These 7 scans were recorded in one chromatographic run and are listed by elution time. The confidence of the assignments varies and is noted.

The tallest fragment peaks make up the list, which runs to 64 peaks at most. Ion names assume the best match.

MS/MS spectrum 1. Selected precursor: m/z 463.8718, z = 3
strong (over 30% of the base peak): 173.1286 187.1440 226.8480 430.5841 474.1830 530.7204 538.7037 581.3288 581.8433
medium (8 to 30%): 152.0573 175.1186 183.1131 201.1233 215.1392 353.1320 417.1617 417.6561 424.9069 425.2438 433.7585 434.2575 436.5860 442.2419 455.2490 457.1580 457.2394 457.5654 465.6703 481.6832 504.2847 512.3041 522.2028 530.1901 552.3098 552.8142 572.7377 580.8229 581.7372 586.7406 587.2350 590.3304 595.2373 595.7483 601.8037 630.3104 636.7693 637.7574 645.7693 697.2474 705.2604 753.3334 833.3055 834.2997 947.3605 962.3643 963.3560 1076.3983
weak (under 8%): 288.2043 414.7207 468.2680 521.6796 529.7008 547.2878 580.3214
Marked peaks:
173.13	a2
538.70	y7(2+)
645.77	y9(2+)
1076.40	y7
834.30	y4
175.12	y1
201.12	b2
962.36	y6
595.24	y8(2+)
697.25	y3
530.19	y7-NH3(2+)
636.77	y9-H2O(2+)
586.74	y8-NH3(2+)
417.66	y4(2+)
481.68	y6(2+)
183.11	b2-H2O
Putative peptide: VTINGAHNC(+305.07)R
P(correct): 85%

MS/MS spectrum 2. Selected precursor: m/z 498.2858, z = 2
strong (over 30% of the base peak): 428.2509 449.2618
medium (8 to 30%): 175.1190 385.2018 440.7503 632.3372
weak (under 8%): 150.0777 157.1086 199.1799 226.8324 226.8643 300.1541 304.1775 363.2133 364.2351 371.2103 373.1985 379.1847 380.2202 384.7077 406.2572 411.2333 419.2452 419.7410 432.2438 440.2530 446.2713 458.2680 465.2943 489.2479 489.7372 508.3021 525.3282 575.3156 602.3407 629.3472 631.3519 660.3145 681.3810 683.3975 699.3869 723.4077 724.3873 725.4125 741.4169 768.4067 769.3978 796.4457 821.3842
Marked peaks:
385.20	y7(2+)
632.34	y6
175.12	y1
769.40	y7
199.18	a2
157.11	y1-H2O
364.24	b3
631.35	b6-H2O
575.32	y5
446.27	y4
411.23	b8(2+)
Putative peptide: LIHGQ(+0.98)VATR
P(correct): 99%

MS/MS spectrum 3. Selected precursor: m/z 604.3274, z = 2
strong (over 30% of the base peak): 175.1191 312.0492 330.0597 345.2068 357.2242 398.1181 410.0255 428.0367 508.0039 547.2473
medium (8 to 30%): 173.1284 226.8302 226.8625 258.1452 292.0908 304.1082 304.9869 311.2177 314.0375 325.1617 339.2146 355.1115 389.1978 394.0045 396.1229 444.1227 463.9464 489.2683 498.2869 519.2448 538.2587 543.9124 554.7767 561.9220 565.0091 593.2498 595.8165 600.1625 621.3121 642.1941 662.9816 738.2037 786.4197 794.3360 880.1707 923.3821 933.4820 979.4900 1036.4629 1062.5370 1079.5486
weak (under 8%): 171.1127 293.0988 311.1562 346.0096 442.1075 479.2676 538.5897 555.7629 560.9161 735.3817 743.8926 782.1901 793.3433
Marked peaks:
1079.55	y10
595.82	prec-NH3(2+)
1062.54	y10-NH3
933.48	b9
786.42	b8
258.15	y2-NH3
479.27	y4
735.38	y6
Putative peptide: KGSSLQQGFQK
P(correct): 70%

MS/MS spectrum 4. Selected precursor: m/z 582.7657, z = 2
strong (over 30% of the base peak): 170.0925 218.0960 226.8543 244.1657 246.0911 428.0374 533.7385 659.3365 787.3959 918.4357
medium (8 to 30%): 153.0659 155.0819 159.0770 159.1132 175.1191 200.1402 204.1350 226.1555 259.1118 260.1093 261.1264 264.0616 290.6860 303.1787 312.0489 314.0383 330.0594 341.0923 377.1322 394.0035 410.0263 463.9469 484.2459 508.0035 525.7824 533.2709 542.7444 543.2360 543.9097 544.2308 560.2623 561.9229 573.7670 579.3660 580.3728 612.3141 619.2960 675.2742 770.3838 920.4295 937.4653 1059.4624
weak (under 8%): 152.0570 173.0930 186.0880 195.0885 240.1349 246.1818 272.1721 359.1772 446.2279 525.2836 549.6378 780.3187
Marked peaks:
244.17	y2
918.44	y8
218.10	a2
787.40	y7
246.09	b2
659.34	y6
560.26	y5
377.13	b3
226.16	y2-H2O
543.24	y5-NH3
359.18	internal-MQV
446.23	y4
Putative peptide: NMMQVNSDPK as its M+1 isotope
P(correct): 99%

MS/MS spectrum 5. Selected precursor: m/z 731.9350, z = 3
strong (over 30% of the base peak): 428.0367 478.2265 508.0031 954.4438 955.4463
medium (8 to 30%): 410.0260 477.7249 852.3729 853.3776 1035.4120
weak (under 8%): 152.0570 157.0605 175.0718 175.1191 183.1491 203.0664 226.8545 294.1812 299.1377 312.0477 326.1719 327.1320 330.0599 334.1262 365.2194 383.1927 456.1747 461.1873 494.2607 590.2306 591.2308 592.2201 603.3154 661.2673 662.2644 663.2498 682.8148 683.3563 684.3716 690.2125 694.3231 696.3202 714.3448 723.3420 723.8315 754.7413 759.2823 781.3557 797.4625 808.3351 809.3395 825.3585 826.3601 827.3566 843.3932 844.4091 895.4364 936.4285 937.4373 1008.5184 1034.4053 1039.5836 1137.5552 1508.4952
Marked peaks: -
Putative peptide: not identified

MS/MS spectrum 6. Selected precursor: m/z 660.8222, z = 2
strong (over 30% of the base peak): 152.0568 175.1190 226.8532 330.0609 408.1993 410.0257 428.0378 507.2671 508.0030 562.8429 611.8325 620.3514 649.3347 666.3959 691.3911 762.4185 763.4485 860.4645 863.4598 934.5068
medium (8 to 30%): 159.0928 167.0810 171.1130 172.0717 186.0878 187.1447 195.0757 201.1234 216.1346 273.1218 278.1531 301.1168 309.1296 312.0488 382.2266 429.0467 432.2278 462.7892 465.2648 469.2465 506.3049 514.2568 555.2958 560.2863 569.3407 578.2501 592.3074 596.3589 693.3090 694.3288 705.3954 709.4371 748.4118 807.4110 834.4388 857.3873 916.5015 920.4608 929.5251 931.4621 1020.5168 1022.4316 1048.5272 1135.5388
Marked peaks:
175.12	y1
592.31	y6
834.44	y8
172.07	b2
159.09	immonium W
1020.52	y9
705.40	y7
Putative peptide: NGGAWEITASGTR as its M+1 isotope
P(correct): 85%
Also possible: N(+0.98)GGAWEITASGTR (confidence 5%)

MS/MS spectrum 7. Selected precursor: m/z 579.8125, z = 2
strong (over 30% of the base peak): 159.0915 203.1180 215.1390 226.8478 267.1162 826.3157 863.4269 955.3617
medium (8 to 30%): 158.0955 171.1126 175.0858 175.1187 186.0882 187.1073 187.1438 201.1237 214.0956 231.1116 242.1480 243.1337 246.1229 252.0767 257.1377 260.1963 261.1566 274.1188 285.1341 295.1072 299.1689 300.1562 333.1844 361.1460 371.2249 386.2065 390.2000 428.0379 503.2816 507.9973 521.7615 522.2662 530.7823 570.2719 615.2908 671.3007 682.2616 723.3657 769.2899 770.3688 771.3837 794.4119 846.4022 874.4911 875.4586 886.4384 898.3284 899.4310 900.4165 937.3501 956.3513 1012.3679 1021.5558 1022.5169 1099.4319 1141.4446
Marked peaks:
285.13	b2
874.49	y8
1021.56	y9
257.14	a2
260.20	y2
899.43	b8
570.27	b5
371.22	y3-H2O
770.37	b7
Putative peptide: HFGIDTVELK
P(correct): 75%

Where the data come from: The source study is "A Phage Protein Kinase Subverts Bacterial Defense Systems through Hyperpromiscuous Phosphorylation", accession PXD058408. Source organism: Escherichia coli. The study asks how the T7 phage kinase (T7K, gene 0.7) counteracts bacterial defences, using phosphoproteomics of E. coli infected with wild-type T7 and kinase mutants, other phages, or carrying defence systems. The design includes uninfected controls, kinase knockout and catalytic-dead T7 mutants, time courses, and three biological replicates per infection state. Sample conditions: material: cells. Protein cleavage by trypsin. The fragments were produced by HCD.